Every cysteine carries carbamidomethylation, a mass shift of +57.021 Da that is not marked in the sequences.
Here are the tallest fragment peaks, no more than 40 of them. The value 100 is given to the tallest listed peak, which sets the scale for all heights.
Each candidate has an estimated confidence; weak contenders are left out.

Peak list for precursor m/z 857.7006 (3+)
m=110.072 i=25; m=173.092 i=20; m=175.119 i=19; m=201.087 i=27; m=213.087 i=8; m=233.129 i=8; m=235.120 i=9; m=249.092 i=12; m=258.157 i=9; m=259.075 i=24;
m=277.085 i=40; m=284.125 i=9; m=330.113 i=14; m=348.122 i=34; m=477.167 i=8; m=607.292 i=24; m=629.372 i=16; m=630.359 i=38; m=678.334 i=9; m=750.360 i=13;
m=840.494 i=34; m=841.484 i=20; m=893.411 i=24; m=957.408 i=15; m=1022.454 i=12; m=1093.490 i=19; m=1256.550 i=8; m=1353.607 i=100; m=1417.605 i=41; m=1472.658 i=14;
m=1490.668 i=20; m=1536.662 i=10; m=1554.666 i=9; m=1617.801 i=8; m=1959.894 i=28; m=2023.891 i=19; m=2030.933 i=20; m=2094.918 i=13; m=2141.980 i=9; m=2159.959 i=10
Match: AEM[+15.9949]EAGGNIQHPYAEGGATGYEM[+15.9949]R - high, 90%
PTMs: oxidation on M3 and oxidation on M23; Elemental formula: C106H159N31O40S2; Monoisotopic mass: 2570.0802 Da; Explained intensity: 63%; From protein: Dynactin subunit 1 (LOC126912239, A0A9R0E634); Protein positions: 367-390
Annotated peaks:
imm H	110.072
a2	173.092
y1	175.119
b2	201.087
y2-CH4SO	258.157
b3-CH4SO	284.125
b3-H2O	330.113
b3	348.122
b4	477.167
y9-CH4SO	893.411
y9	957.408
y10-CH4SO	1022.454
y11-CH4SO	1093.490
y12-CH4SO	1256.550
y13-CH4SO	1353.607
y13	1417.605
y14-CH4SO	1490.668
y14-H2O	1536.662
y14	1554.666
y19-CH4SO	1959.894
y19	2023.891
y20-CH4SO	2030.933
y20	2094.918

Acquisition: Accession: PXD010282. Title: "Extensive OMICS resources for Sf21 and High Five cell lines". Organisms in this study: Spodoptera frugiperda and Trichoplusia ni. Sample details: strain: Sf21; material: cells; extract: tryptic peptides, high pH reversed-phase prefractionated; method: MaxQuant Andromeda peak list, HCD FTMS. Proteolytic enzyme: trypsin. Fragment peaks have been charge-reduced to 1+ wherever their charge could be determined.